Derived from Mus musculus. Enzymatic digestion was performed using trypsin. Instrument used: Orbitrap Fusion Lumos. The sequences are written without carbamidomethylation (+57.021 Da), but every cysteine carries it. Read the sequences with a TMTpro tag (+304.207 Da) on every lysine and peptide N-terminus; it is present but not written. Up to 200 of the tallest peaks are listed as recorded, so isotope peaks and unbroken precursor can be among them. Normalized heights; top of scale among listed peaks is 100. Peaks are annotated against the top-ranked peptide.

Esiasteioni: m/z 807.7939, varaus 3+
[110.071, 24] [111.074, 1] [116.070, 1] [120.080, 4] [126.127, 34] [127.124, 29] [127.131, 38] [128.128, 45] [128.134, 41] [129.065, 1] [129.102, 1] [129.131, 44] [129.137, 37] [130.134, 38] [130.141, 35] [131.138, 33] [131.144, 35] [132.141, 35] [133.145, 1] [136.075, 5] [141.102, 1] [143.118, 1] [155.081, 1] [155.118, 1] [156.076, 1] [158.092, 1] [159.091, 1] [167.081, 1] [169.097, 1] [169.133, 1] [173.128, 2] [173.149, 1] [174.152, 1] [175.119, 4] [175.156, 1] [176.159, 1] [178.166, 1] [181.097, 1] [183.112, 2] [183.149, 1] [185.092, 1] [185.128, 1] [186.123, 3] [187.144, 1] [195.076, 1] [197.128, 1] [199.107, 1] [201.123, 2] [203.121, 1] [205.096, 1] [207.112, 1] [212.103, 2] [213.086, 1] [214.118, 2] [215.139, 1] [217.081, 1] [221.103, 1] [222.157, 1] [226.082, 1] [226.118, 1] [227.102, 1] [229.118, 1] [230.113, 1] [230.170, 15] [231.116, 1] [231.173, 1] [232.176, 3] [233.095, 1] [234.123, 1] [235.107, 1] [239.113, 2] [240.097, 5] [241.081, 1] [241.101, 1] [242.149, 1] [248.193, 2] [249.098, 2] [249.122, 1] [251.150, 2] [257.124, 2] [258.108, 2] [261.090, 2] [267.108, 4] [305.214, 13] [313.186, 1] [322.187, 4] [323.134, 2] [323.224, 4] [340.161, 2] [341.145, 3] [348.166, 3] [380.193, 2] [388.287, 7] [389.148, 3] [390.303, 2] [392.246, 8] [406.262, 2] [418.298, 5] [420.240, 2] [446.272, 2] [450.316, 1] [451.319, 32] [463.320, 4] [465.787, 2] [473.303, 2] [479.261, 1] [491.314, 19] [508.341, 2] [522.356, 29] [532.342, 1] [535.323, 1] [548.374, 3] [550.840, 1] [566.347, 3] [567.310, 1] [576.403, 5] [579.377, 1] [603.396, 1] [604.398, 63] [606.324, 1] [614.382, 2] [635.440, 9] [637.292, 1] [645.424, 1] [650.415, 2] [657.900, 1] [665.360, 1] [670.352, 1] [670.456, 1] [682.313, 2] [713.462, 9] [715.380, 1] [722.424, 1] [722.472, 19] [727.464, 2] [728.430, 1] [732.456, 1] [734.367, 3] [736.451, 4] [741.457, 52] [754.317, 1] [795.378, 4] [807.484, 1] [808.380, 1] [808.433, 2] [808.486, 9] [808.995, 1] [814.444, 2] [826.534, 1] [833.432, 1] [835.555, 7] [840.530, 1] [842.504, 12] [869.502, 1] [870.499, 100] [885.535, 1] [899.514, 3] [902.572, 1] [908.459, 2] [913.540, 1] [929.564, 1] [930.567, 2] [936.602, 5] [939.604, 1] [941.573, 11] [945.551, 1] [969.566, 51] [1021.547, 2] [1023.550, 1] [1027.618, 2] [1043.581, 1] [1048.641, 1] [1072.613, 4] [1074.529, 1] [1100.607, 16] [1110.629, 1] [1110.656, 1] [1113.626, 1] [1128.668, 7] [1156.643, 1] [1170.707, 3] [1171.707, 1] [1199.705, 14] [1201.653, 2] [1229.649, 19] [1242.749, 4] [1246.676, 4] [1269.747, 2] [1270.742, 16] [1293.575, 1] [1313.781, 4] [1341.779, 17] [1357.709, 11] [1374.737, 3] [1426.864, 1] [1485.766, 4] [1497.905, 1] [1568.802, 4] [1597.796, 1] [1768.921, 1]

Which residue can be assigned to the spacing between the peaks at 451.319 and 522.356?
The peaks are 71.037 apart, matching alanine (A) with residue mass 71.037.

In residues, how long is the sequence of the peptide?
16 residues.

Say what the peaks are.
y1+ +K 451.32, y2+ +A 522.36, y3+ +I 635.44, y4+ +S 722.47, y5+ +L 835.56, y6+ +T 936.60, b1+ +S 392.25, b2+ +V 491.31, b3+ +L 604.40, b4+ +H 741.46, b5+ +E 870.50, b6+ +V 969.57, b7+ +M 1100.61, b8+ +E 1229.65, b9+ +Q 1357.71, b10+ +Q 1485.77, b2-H2O+ 473.30, b8-H2O++ 606.32, b9-H2O++ 670.35, b11-H2O+ 1568.80, b13-H2O+ 1768.92, a2+ 463.32, a3+ 576.40, a4+ 713.46, a5+ 842.50, a6+ 941.57, a7+ 1072.61, a8+ 1201.65, int LS-CO 173.13, int LS-H2O 183.11, int IA 185.13, int TL-CO 187.14, int TL-H2O 197.13, int LS 201.12, int VM-CO 203.12, int QT-H2O 212.10, int TL 215.14, int EV 229.12, int QT 230.11, int VM 231.12, int ME-CO 233.10, int HE-CO 239.11, int EQ-H2O 240.10, int HE-H2O 249.10, int LH 251.15, int QQ 257.12, int EQ 258.11, int ME 261.09, int HE 267.11, int LHE 380.19, int MEQ 389.15, int VLHE 479.26, Imm-H 110.07, cleaved tag 305.21, reporter 126.13, reporter 127.12, reporter 127.13, reporter 128.13, reporter 128.13, reporter 129.13, reporter 129.14, reporter 130.13, reporter 130.14, reporter 131.14, reporter 131.14, reporter 132.14, reporter 133.15, Imm-H iso1 111.07, int EQ-H2O iso1 241.10

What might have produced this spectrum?
SVLHEVMEQQTLSIAK (99%)

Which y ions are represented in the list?
y1, y2, y3, y4, y5 and y6.

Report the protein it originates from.
DNA replication licensing factor MCM4 (Mcm4, P49717), residues 584 to 599.

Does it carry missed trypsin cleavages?
None were missed.

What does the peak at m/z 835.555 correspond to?
What appears at m/z 835.555 is y5+, namely the last 5 residues (LSIAK), charge 1+.